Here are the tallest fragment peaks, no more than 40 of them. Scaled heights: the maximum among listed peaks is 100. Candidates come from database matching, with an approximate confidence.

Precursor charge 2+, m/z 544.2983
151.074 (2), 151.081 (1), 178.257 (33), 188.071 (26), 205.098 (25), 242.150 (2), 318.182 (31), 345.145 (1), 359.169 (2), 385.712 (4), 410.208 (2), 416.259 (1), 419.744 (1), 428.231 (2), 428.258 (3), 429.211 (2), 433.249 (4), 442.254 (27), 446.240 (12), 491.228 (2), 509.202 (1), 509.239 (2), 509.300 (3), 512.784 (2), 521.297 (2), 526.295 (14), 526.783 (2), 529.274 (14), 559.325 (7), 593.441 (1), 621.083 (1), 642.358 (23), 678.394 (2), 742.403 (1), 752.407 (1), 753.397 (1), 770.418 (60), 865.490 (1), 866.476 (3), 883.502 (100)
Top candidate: RSDGLLQLW (firm, 99%)
Modifications: none
Share of listed intensity explained: 75%
Cleavages seen: 5 of 8
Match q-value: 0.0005
From protein: Pleckstrin homology-like domain family A member 1 (PHLDA1, Q8WV24)
Location: 159-167
Species: Homo sapiens
Observed mass: 1086.582 Da
Residues the ladder does not order: R1-D3, G4-L5
Peaks accounted for: 883.502 [b8], 770.418 [b7], 318.182 [y2], 442.254 [b8^2], 205.098 [y1], 642.358 [b6], 529.274 [b5], 446.240 [y3], 559.325 [y4], 433.249 [b8-18^2], 385.712 [b7^2], 866.476 [b8-17], 428.231 [y3-18], 359.169 [b3], 429.211 [y3-17], 242.150 [int. LQ], 752.407 [b7-18], 865.490 [b8-18], 753.397 [b7-17]

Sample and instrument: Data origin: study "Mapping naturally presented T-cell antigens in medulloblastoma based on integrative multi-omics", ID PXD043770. Origin (species): Homo sapiens. Conditions of this sample: material: brain tumor tissue; clinical group: medulloblastoma; extract: HLA class I immunoprecipitation (W6/32). Keep in mind that nobody digested this sample with a protease before measuring it. Note that the data were acquired on Orbitrap Fusion Lumos with CID fragmentation.